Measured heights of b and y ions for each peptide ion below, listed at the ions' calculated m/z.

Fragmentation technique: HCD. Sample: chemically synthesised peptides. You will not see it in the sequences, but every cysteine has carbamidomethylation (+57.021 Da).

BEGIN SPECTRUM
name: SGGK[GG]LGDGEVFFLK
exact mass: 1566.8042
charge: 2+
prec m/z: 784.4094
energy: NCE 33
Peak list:
{145.061, 4} b2+
{147.113, 21} y1+
{202.082, 3} b3+
{260.197, 24} y2+
{407.265, 31} y3+
{444.220, 46} b4+
{554.334, 37} y4+
{557.304, 26} b5+
{581.280, 2} b11++
{614.326, 3} b6+
{653.402, 14} y5+
{683.872, 6} y11++
{711.357, 1} b13++
{712.383, 3} y12++
{729.353, 4} b7+
{782.445, 3} y6+
{786.374, 1} b8+
{839.466, 24} y7+
{915.417, 6} b9+
{954.493, 13} y8+
{1011.515, 100} y9+
{1014.485, 7} b10+
{1124.599, 60} y10+
{1161.553, 6} b11+
{1308.622, 3} b12+
END SPECTRUM

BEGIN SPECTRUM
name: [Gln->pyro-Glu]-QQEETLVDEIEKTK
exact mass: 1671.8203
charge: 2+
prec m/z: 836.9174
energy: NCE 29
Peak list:
{147.113, 11} y1+
{240.098, 51} b2+
{248.160, 22} y2+
{369.140, 54} b3+
{376.255, 28} y3+
{481.264, 2} y8++
{498.183, 30} b4+
{505.298, 30} y4+
{537.806, 5} y9++
{588.330, 18} y10++
{599.231, 57} b5+
{618.382, 17} y5+
{652.851, 17} y11++
{712.315, 16} b6+
{717.372, 14} y12++
{747.425, 30} y6+
{811.383, 16} b7+
{862.452, 100} y7+
{926.410, 1} b8+
{961.520, 99} y8+
{1055.453, 2} b9+
{1074.604, 57} y9+
{1168.537, 1} b10+
{1175.652, 45} y10+
{1304.694, 10} y11+
{1433.737, 4} y12+
END SPECTRUM

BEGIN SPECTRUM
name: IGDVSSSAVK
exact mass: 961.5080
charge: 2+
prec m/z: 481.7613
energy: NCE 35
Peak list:
{147.113, 9} y1+
{171.113, 21} b2+
{246.181, 10} y2+
{286.140, 37} b3+
{317.218, 8} y3+
{404.250, 9} y4+
{491.282, 13} y5+
{578.314, 52} y6+
{677.383, 25} y7+
{792.410, 31} y8+
{849.431, 100} y9+
END SPECTRUM

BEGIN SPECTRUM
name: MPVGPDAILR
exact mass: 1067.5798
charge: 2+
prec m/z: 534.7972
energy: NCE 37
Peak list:
{175.119, 11} y1+
{229.101, 8} b2+
{288.203, 3} y2+
{328.169, 15} b3+
{342.706, 5} y6++
{371.216, 1} y7++
{385.190, 4} b4+
{401.287, 3} y3+
{469.277, 10} y9++
{472.324, 23} y4+
{587.351, 6} y5+
{684.404, 22} y6+
{741.425, 100} y7+
{840.494, 47} y8+
{937.547, 25} y9+
END SPECTRUM

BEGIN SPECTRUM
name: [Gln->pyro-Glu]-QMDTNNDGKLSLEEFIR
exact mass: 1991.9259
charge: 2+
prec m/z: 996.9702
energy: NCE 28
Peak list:
{175.119, 25} y1+
{243.080, 2} b2+
{288.203, 11} y2+
{358.107, 6} b3+
{435.271, 18} y3+
{459.154, 15} b4+
{564.314, 25} y4+
{573.197, 8} b5+
{596.340, 18} y10++
{653.854, 6} y11++
{687.240, 11} b6+
{693.357, 31} y5+
{710.875, 18} y12++
{767.897, 28} y13++
{802.267, 14} b7+
{806.441, 29} y6+
{818.420, 80} y14++
{859.289, 8} b8+
{875.934, 15} y15++
{893.473, 98} y7+
{1006.557, 100} y8+
{1100.468, 26} b10+
{1134.652, 15} y9+
{1187.500, 5} b11+
{1191.673, 57} y10+
{1300.584, 3} b12+
{1306.700, 21} y11+
{1420.743, 13} y12+
{1429.626, 4} b13+
{1534.786, 4} y13+
{1558.669, 5} b14+
END SPECTRUM

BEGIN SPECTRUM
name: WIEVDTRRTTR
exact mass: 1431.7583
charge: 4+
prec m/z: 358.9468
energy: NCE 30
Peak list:
{175.119, 54} y1+
{264.160, 100} y6+++
{276.167, 3} y2+
{302.502, 10} y7+++
{335.525, 19} y8+++
{377.214, 3} y3+
{378.539, 25} y9+++
{395.736, 12} y6++
{416.234, 51} y10+++
{453.249, 5} y7++
{502.783, 7} y8++
{528.282, 3} b4+
{567.305, 14} y9++
END SPECTRUM

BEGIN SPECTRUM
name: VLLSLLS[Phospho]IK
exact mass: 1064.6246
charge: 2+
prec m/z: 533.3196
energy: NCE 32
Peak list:
{147.113, 24} y1+
{213.160, 100} b2+
{260.197, 24} y2+
{326.244, 6} b3+
{413.276, 4} b4+
{427.195, 10} y3+
{540.279, 5} y4+
{653.363, 10} y5+
{740.395, 56} y6+
{853.479, 76} y7+
{966.564, 14} y8+
END SPECTRUM

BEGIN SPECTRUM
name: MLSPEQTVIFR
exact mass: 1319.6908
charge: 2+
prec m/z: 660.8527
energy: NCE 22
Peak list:
{175.119, 4} y1+
{245.132, 39} b2+
{322.187, 6} y2+
{332.164, 32} b3+
{435.271, 7} y3+
{495.274, 82} y8++
{534.340, 3} y4+
{538.790, 100} y9++
{558.259, 1} b5+
{595.332, 4} y10++
{635.388, 6} y5+
{686.318, 2} b6+
{763.446, 6} y6+
{886.434, 2} b8+
{892.489, 3} y7+
{989.541, 51} y8+
{999.518, 2} b9+
{1076.573, 42} y9+
{1189.658, 3} y10+
END SPECTRUM

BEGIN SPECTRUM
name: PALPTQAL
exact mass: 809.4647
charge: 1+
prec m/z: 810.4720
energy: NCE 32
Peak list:
{132.102, 4} y1+
{169.097, 8} b2+
{282.181, 15} b3+
{331.198, 15} y3+
{379.234, 4} b4+
{432.245, 5} y4+
{480.282, 11} b5+
{529.298, 100} y5+
{608.340, 16} b6+
{679.377, 17} b7+
END SPECTRUM

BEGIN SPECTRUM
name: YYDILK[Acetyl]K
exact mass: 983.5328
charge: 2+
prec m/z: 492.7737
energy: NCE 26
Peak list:
{147.113, 4} y1+
{317.218, 14} y2+
{327.134, 15} b2+
{411.242, 3} y6++
{430.302, 17} y3+
{442.161, 13} b3+
{543.386, 15} y4+
{555.245, 1} b4+
{658.413, 100} y5+
{821.477, 33} y6+
END SPECTRUM